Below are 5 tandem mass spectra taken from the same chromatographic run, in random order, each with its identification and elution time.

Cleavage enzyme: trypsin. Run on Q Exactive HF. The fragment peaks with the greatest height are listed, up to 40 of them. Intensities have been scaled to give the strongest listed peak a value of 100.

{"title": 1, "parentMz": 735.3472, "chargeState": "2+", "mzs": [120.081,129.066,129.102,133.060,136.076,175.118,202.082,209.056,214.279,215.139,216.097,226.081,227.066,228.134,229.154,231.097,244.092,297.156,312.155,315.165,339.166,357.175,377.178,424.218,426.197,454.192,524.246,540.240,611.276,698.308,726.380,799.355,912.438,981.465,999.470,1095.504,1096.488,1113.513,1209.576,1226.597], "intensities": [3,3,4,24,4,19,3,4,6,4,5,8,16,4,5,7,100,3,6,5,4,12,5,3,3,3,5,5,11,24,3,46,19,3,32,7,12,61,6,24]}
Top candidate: DQINSLTSSFSDR
ID confidence: high, 99%
Also possible: n/a
Fragment annotation:
ion	m/z
b2	244.09
y10	1113.51
y7	799.36
y9	999.47
y11	1226.60
y6	698.31
y1	175.12
y8	912.44
b2-NH3	227.07
y10-NH3	1096.49
b3	357.18
y5	611.28
b2-H2O	226.08
y10-H2O	1095.50
y11-NH3	1209.58
internal-INS	315.17
b5-H2O	540.24
a2	216.10
y3	377.18
y4	524.25
internal-IN	228.13
internal-LT	215.14
b3-H2O	339.17
imm(F)	120.08
internal-INS-H2O	297.16
internal-NS	202.08
y9-H2O	981.47
b4-NH3	454.19
Elution time: 78.3 minutes

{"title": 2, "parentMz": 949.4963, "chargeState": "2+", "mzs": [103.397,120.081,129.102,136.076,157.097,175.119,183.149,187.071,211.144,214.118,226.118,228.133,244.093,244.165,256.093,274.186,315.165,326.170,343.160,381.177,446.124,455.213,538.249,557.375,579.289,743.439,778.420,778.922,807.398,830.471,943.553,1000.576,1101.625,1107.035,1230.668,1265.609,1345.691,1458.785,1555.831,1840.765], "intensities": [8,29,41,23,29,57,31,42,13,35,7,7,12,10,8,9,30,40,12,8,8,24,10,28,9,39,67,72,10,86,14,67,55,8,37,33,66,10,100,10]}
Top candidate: GVGEPLN(deam)ETGISGEGLIVR
ID confidence: high, 99%
Also possible: n/a
Fragment annotation:
ion	m/z
y15	1555.83
y8	830.47
y15++ 13C	778.92
y10	1000.58
y15++	778.42
y13	1345.69
y1	175.12
y11	1101.63
internal-GE	187.07
a2	129.10
internal-PLN(deam)	326.17
y7	743.44
y12	1230.67
b3	214.12
internal-PL-CO	183.15
a4	315.17
b2	157.10
y5	557.38
internal-EPLN(deam)	455.21
y9	943.55
internal-PL	211.14
internal-GEG	244.09
b4	343.16
y14	1458.79
y2	274.19
Elution time: 96.6 minutes

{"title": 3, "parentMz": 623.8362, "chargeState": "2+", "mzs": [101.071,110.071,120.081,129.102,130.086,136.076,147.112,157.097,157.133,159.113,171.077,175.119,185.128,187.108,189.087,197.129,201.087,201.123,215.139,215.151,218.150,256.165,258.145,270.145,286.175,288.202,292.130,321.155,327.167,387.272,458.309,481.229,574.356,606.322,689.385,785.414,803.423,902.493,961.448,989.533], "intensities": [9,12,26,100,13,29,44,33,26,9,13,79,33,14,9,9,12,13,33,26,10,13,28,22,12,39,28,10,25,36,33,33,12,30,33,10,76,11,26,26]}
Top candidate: GVTSVNN(deam)NLTVK
ID confidence: fairly high, 90%
Also possible: n/a
Fragment annotation:
ion	m/z
a2	129.10
y7	803.42
y1	147.11
b2	157.10
y6	689.39
b3	258.15
y9	989.53
b4-H2O	327.17
y1-NH3	130.09
y5	574.36
y8	902.49
y7-H2O	785.41
Elution time: 50.4 minutes

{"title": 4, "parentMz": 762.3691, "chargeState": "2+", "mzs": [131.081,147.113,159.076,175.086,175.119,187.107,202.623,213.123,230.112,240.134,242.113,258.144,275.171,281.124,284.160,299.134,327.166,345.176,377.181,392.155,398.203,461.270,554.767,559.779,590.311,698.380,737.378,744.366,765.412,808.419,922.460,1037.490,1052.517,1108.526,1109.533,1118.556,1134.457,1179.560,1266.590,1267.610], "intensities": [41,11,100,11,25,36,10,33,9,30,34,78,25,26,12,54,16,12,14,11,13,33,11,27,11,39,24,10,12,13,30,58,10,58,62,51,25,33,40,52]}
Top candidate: SAVSAAN(deam)NAFESVQK
ID confidence: fairly high, 95%
Also possible: n/a
Fragment annotation:
ion	m/z
b2	159.08
b3	258.14
y10 13C	1109.53
y10	1108.53
y9	1037.49
a2	131.08
y12	1266.59
internal-VS	187.11
y11	1179.56
y4	461.27
y8	922.46
b3-H2O	240.13
y2	275.17
y6	737.38
b4-H2O	327.17
y7	808.42
b5-H2O	398.20
b4	345.18
y10++	554.77
y5	590.31
y1	147.11
internal-SAA	230.11
Elution time: 55.8 minutes

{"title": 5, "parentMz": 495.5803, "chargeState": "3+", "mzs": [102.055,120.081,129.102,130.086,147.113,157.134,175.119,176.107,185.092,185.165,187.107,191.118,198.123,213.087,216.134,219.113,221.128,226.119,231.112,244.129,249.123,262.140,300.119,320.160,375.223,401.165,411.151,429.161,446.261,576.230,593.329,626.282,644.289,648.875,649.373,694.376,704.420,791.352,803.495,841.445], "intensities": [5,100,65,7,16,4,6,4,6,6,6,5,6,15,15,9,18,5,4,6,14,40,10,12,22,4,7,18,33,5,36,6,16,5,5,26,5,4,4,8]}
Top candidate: SKPDSEFTFAIDK
ID confidence: high, 99%
Also possible: n/a
Fragment annotation:
ion	m/z
imm(F)	120.08
y1-H2O	129.10
y2	262.14
y5	593.33
y4	446.26
y6	694.38
y3	375.22
internal-PDSE	429.16
y1	147.11
b6	644.29
internal-PD	213.09
b2	216.13
b5-H2O++	249.12
internal-TFA	320.16
internal-PDS	300.12
internal-FA	219.11
y7	841.45
y1-NH3	130.09
b6-H2O	626.28
internal-PD-CO	185.09
y2-H2O	244.13
b2-H2O	198.12
imm(E)	102.06
internal-PDSEF	576.23
internal-FA-CO	191.12
b7	791.35
Elution time: 79.3 minutes